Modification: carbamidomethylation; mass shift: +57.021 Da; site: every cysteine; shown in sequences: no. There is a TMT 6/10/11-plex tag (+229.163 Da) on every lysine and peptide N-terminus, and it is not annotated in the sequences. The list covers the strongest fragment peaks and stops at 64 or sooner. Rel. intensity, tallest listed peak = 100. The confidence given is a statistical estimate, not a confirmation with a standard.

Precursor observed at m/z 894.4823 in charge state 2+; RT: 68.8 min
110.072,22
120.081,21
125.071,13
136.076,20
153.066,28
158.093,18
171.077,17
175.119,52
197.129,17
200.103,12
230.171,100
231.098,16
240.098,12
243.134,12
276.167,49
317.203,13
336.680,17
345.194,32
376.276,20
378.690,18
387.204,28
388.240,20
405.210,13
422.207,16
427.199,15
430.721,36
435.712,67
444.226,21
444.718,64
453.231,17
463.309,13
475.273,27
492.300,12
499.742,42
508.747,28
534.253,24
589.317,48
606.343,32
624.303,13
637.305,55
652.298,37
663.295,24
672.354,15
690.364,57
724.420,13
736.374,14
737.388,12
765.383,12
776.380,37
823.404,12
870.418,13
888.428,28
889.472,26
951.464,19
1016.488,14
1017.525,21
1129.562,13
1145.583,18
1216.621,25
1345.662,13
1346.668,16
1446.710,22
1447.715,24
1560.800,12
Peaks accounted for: 376.276 is y1 +K, 463.309 is y2 +S, 724.420 is y4 +NF, 637.305 is b3 +YED, 736.374 is b4 +V, 823.404 is b5 +S, 951.464 is b6 +Q, 120.081 is immonium F, 136.076 is immonium Y, 230.171 is whole tag
Peptide: YEDVSQLNFSK, probability 90%
Chemical formula: C75[13C]8H128N16[15N]2O25
Calculated monoisotopic mass: 1786.9507 Da
Share of listed intensity explained: 18%
Cleavages seen: 7 of 10
Organism: Drosophila melanogaster
Precursor neutral mass: 1786.950 Da
Order taken from the database: Y1-D3, N8-F9

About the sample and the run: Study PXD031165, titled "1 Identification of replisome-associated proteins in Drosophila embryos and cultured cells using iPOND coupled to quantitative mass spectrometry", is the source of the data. The sample was prepared from Drosophila melanogaster. Sample conditions: extract: iPOND streptavidin pull-down of EdU-labelled nascent chromatin; multiplexed conditions: EdU pulse and thymidine chase replicates. The digest was prepared with trypsin. How were the ions fragmented? By HCD.